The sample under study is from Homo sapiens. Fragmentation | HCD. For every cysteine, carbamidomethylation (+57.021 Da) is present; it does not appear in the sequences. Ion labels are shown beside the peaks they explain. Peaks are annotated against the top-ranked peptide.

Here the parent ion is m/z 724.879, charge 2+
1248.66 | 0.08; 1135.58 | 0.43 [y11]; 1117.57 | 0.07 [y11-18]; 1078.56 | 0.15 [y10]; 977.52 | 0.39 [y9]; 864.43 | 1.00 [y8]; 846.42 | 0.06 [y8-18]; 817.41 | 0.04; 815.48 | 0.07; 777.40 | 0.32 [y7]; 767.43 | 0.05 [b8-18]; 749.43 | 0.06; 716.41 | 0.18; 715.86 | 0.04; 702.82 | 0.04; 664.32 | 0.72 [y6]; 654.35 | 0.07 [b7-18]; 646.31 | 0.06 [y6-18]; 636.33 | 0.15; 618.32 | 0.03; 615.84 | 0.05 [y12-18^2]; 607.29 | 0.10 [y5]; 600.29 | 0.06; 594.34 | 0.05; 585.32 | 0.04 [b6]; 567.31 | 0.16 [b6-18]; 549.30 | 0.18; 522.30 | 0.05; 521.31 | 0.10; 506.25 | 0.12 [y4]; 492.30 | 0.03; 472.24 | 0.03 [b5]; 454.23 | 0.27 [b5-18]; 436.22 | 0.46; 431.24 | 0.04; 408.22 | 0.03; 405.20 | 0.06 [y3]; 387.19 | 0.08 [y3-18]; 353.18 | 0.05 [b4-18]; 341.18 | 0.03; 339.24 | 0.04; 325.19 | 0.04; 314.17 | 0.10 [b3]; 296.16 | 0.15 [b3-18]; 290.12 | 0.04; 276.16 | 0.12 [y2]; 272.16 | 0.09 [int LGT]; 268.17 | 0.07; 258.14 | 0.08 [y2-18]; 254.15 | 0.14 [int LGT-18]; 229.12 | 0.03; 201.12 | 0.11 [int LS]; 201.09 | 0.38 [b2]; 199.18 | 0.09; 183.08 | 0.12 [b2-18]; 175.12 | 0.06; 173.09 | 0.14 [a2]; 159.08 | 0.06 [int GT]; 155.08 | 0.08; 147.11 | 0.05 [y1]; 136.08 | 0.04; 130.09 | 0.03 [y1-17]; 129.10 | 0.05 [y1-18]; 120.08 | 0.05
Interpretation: EALGTLSLGTTEEK - 0.99
Modified residues: none | Formula: C61H105N15O25 | Calculated mass: 1447.7406 Da | Matched intensity: 72% | Bond coverage: 12 of 13 | Protein's organism: Homo sapiens